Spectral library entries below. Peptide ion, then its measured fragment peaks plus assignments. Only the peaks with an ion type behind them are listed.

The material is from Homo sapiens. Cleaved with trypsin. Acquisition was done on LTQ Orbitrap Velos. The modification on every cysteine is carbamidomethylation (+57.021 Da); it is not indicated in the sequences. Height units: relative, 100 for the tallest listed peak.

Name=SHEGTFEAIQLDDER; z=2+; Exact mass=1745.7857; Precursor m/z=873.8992
| ProductMz | height | annotation |
| --- | --- | --- |
| 158.092 | 4 | y1-NH3 |
| 175.119 | 25 | y1 |
| 197.103 | 15 | a2 |
| 207.087 | 9 | b2-H2O |
| 214.155 | 4 | int. IQ-CO |
| 225.098 | 100 | b2 |
| 231.061 | 2 | int. DD |
| 242.151 | 2 | int. IQ |
| 245.075 | 2 | int. DE |
| 267.108 | 8 | int. HE |
| 277.119 | 2 | int. FE |
| 287.132 | 2 | y2-NH3 |
| 304.161 | 63 | y2 |
| 336.129 | 4 | b3-H2O |
| 354.140 | 24 | b3 |
| 419.189 | 23 | y3 |
| 494.196 | 5 | b5-H2O |
| 534.209 | 3 | y4 |
| 647.303 | 4 | y5 |
| 758.340 | 8 | y6-NH3 |
| 775.361 | 4 | y6 |
| 788.322 | 3 | b7 |
| 859.358 | 4 | b8 |
| 888.441 | 9 | y7 |
| 959.475 | 14 | y8 |
| 1088.516 | 15 | y9 |
| 1235.592 | 8 | y10 |
| 1336.641 | 4 | y11 |
| 1393.663 | 21 | y12 |
| 1394.665 | 26 | y12 13C |
| 1504.698 | 8 | y13-H2O |
| 1522.701 | 22 | y13 |
END
Match probability: 99%

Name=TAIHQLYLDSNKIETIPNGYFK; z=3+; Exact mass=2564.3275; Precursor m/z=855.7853
| ProductMz | height | annotation |
| --- | --- | --- |
| 184.108 | 2 | int. PN-CO |
| 187.143 | 2 | int. TI-CO |
| 197.127 | 3 | int. TI-H2O |
| 203.118 | 3 | b4-H2O++ |
| 212.103 | 13 | int. PN |
| 214.154 | 2 | int. QL-CO |
| 215.139 | 3 | int. TI |
| 229.118 | 2 | int. LD |
| 242.149 | 4 | int. QL |
| 251.150 | 9 | int. IH |
| 266.125 | 27 | int. HQ |
| 269.124 | 23 | int. PNG |
| 276.170 | 3 | y2-H2O |
| 277.154 | 6 | y2-NH3 |
| 294.181 | 20 | y2 |
| 326.170 | 5 | int. IET-H2O |
| 335.135 | 2 | int. NGY |
| 344.180 | 2 | int. IET |
| 379.210 | 15 | int. IHQ |
| 392.184 | 2 | int. YLD |
| 395.239 | 9 | a4 |
| 423.235 | 19 | b4 |
| 432.188 | 13 | int. PNGY |
| 450.246 | 2 | int. AIHQ |
| 457.246 | 6 | y3 |
| 492.293 | 2 | int. IHQL |
| 514.267 | 17 | y4 |
| 533.279 | 2 | b5-H2O |
| 551.295 | 30 | b5 |
| 579.257 | 6 | int. PNGYF |
| 611.287 | 2 | y5-NH3 |
| 628.307 | 9 | y5 |
| 636.383 | 2 | a6 |
| 655.354 | 6 | y11++ |
| 664.377 | 28 | b6 |
| 708.339 | 10 | y6-NH3 |
| 725.361 | 100 | y6 |
| 810.423 | 2 | b7-NH3 |
| 827.443 | 16 | b7 |
| 838.437 | 10 | y7 |
| 939.489 | 12 | y8 |
| 940.516 | 12 | b8 |
| 1050.529 | 6 | y9-H2O |
| 1051.518 | 3 | y9-NH3 |
| 1055.559 | 11 | b9 |
| 1068.535 | 21 | y9 |
| 1181.619 | 13 | y10 |
| 1256.631 | 5 | b11 |
END
Match probability: 99%

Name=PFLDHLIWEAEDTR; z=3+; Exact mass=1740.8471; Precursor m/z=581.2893
| ProductMz | height | annotation |
| --- | --- | --- |
| 120.081 | 14 | F immonium |
| 158.092 | 9 | y1-NH3 |
| 159.091 | 32 | W immonium |
| 175.119 | 21 | y1 |
| 201.087 | 2 | int. EA |
| 217.082 | 2 | int. DT |
| 217.134 | 21 | a2 |
| 223.155 | 3 | int. HL-CO |
| 225.098 | 3 | int. DH-CO |
| 245.129 | 13 | b2 |
| 251.150 | 2 | int. HL |
| 253.093 | 16 | int. DH |
| 259.141 | 7 | y2-NH3 |
| 276.166 | 100 | y2 |
| 300.170 | 2 | int. IW |
| 305.654 | 17 | b5++ |
| 358.213 | 3 | b3 |
| 366.177 | 20 | int. LDH |
| 391.192 | 6 | y3 |
| 473.240 | 16 | b4 |
| 479.262 | 3 | int. LDHL |
| 502.226 | 2 | y4-H2O |
| 520.237 | 7 | y4 |
| 591.274 | 26 | y5 |
| 610.297 | 41 | b5 |
| 695.388 | 14 | a6 |
| 702.312 | 6 | y6-H2O |
| 720.312 | 23 | y6 |
| 723.382 | 20 | b6 |
| 836.464 | 7 | b7 |
| 906.396 | 39 | y7 |
| 1019.472 | 15 | y8 |
| 1132.560 | 3 | y9 |
END
Match probability: 99%

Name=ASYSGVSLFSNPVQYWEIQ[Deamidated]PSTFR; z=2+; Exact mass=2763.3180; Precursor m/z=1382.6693
| ProductMz | height | annotation |
| --- | --- | --- |
| 197.129 | 4 | int. PV |
| 251.102 | 5 | int. SY |
| 286.140 | 4 | int. PST |
| 322.188 | 6 | y2 |
| 325.186 | 20 | int. PVQ |
| 565.258 | 7 | b6 |
| 590.298 | 9 | y5-NH3 |
| 607.320 | 100 | y5 |
| 736.360 | 28 | y6 |
| 849.445 | 23 | y7 |
| 978.486 | 8 | y8 |
| 1164.572 | 20 | y9 |
| 1327.642 | 27 | y10 |
| 1455.698 | 15 | y11 |
| 1651.821 | 54 | y13 |
| 1852.893 | 32 | y15 |
| 1999.982 | 19 | y16 |
| 2200.048 | 9 | y18 |
END
Match probability: 99%